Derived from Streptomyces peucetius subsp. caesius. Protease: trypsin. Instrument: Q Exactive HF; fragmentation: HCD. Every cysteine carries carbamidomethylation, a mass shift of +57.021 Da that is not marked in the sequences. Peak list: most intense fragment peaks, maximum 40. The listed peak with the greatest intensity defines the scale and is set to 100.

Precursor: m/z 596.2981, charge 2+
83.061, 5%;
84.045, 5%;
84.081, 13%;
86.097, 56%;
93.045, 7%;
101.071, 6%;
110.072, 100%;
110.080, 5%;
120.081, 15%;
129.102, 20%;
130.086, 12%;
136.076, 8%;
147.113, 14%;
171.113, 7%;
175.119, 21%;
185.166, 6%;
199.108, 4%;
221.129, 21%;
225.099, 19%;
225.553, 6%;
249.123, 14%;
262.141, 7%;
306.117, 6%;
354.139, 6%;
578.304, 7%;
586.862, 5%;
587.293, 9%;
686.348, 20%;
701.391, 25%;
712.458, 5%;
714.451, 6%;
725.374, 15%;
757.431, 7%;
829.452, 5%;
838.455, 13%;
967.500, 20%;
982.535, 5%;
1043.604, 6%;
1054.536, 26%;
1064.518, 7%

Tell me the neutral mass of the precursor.
The value is 1190.582 Da, the product of (m/z − 1.00728) and 2.

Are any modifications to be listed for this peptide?
No, none.

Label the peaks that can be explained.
{"y1": 175.119, "y5": 578.304, "y6": 725.374, "y7": 838.455, "y8": 967.500, "y9": 1054.536, "b2": 225.099, "b3": 354.139, "parent-H2O^2": 587.293, "imm. E-H2O": 84.045, "imm. L/I": 86.097, "imm. H": 110.072, "imm. F": 120.081}

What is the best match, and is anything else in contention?
* HSEIFFNAAR 99%

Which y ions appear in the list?
y1, y5, y6, y7, y8 and y9.